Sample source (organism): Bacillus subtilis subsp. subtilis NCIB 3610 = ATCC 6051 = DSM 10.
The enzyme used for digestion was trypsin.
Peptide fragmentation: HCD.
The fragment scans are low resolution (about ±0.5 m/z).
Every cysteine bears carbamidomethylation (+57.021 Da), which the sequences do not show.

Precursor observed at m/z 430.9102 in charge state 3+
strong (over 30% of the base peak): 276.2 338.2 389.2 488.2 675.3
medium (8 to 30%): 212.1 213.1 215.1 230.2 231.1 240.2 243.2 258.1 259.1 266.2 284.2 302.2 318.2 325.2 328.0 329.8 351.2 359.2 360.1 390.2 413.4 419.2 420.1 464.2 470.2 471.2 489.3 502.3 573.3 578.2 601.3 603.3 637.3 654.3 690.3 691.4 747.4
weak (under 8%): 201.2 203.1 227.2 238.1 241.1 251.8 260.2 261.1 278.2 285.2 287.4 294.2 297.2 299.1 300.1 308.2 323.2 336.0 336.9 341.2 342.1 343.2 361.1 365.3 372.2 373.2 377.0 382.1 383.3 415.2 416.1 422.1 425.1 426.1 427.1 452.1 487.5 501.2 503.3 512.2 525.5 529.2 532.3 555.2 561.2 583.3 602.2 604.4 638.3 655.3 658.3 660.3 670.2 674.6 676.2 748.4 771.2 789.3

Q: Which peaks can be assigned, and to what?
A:
b2-H2O	212.1
b2	230.2
y2-H2O	258.1
y2	276.2
y5++	302.2
b3-H2O	341.2
b3-NH3	342.1
b3	359.2
y3	389.2
y3 13C	390.2
b4-H2O	470.2
b4	488.2
b4 13C	489.3
y4	502.3
y4 13C	503.3
b5	601.3
b5 13C	602.2
y5	603.3
y5 13C	604.4
y6	690.3
y6 13C	691.4
b7	789.3

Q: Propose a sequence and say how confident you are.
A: KTEEISTIIEK
Chance of being right: 99%

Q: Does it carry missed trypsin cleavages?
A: Count: 1. Location: after K1.

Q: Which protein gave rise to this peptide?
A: Uncharacterized protein YjjA (yjjA, O34394), residues 17 to 27.

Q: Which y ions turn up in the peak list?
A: y2, y3, y4, y5 and y6.

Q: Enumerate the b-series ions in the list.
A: b2, b3, b4, b5 and b7.